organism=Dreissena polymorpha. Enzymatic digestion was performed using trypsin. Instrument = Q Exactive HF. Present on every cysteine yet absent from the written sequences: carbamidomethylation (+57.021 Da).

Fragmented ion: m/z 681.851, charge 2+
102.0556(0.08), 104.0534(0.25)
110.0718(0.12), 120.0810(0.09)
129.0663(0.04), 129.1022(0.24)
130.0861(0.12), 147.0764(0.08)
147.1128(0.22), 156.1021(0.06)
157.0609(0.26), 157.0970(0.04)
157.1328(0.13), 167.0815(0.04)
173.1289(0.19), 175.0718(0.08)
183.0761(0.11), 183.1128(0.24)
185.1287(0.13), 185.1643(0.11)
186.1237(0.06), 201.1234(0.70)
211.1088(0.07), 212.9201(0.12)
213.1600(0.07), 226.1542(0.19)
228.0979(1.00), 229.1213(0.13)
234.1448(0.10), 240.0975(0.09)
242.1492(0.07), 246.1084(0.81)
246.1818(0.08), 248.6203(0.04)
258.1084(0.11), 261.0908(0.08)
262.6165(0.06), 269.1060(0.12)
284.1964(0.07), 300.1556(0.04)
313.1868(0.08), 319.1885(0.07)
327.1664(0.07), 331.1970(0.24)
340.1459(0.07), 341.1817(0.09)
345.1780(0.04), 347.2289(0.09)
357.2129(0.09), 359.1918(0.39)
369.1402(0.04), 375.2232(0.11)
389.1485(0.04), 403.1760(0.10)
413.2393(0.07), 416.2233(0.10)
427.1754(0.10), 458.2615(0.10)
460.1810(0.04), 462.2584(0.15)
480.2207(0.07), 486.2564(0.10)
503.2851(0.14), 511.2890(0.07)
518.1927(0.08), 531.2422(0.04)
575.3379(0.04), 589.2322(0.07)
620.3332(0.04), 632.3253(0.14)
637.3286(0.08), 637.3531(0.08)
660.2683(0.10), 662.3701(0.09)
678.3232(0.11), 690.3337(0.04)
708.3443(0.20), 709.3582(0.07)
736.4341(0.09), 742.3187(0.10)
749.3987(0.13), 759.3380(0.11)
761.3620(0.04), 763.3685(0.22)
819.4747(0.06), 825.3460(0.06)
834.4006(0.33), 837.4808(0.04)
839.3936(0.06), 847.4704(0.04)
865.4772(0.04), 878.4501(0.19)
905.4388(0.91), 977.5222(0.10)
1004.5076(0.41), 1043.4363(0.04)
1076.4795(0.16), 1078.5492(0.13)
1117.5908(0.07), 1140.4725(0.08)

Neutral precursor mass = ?
From (m/z − 1.00728) × 2 we get 1361.687 Da.

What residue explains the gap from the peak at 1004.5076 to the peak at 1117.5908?
Peak-to-peak difference 113.0832; matches leucine or isoleucine (L/I), residue mass 113.0841.

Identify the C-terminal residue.
The residue is lysine (K).

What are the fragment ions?
b3-H2O (228.0979), y8 (905.4388), b3 (246.1084), y9 (1004.5076), b4 (359.1918), y7 (834.4006), b2-H2O (157.0609), imm. M (104.0534), y1-H2O (129.1022), a4 (331.1970), y1 (147.1128), y6 (763.3685), y4 (503.2851), y5 (632.3253), internal AL (185.1287), internal AL-CO (157.1328), y1-NH3 (130.0861), internal EQ (258.1084), internal LV-CO (185.1643), y3 (375.2232), y4-NH3 (486.2564), b5 (458.2615), b4-H2O (341.1817), internal EQ-H2O (240.0975), y3-H2O (357.2129), b2 (175.0718), a2 (147.0764), y2 (246.1818), internal ME (261.0908), imm. E (102.0556), internal MEQE (518.1927), y10 (1117.5908), internal VAA (242.1492), internal ALV (284.1964), internal LV (213.1600), b6-H2O (511.2890), internal MEQ (389.1485)

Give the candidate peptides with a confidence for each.
SSALVAAMEQEVK
Reliability: 0.99

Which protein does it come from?
Fibrinogen C-terminal domain-containing protein (DPMN_177875, A0A9D4IJD2), residues 175 to 187.

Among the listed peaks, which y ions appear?
y1, y2, y3, y4, y5, y6, y7, y8, y9 and y10.